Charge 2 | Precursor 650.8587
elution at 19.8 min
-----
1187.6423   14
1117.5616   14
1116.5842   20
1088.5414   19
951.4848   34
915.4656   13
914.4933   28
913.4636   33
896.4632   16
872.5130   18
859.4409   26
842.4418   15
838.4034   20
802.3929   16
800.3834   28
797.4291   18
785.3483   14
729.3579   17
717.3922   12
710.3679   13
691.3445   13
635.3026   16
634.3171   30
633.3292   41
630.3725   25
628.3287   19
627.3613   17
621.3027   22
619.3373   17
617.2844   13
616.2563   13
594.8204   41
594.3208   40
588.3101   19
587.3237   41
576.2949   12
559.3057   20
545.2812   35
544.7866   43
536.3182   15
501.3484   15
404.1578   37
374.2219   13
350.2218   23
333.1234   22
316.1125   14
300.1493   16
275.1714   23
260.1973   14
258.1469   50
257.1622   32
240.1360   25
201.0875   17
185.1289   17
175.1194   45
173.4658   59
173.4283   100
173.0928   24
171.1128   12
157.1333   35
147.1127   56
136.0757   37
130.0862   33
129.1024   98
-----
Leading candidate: IADENKELIQK
Reliability: very high
Modified residues: none; Theoretical neutral mass: 1299.7034 Da; Share of listed intensity explained: 35%; Cleavages seen: 8 of 10; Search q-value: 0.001; From protein: Chaperone protein HtpG (htpG, D5R9X6); Taxon: Fusobacterium nucleatum; Neutral mass: 1299.703 Da
Ions assigned:
129.1024 y(1)-H2O
130.0862 y(1)-NH3
147.1127 y(1)
157.1333 a(2)
185.1289 b(2)
257.1622 y(2)-H2O
258.1469 y(2)-NH3
275.1714 y(2)
316.1125 internal-ADE
501.3484 y(4)
594.3208 y(10)(2+)
594.8204 y(10)(2+)+i
630.3725 y(5)
800.3834 b(7)
872.5130 y(7)
913.4636 b(8)
1116.5842 y(9)
1187.6423 y(10)

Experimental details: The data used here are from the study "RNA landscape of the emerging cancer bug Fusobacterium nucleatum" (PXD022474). The sample is from Fusobacterium nucleatum subsp. nucleatum ATCC 23726. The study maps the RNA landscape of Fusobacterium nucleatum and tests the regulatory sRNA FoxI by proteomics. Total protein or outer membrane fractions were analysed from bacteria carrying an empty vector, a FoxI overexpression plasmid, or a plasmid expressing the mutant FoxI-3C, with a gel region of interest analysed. Conditions of this sample: strain: ATCC 23726. The protease used was trypsin. Data were collected with HCD fragmentation on Orbitrap Fusion.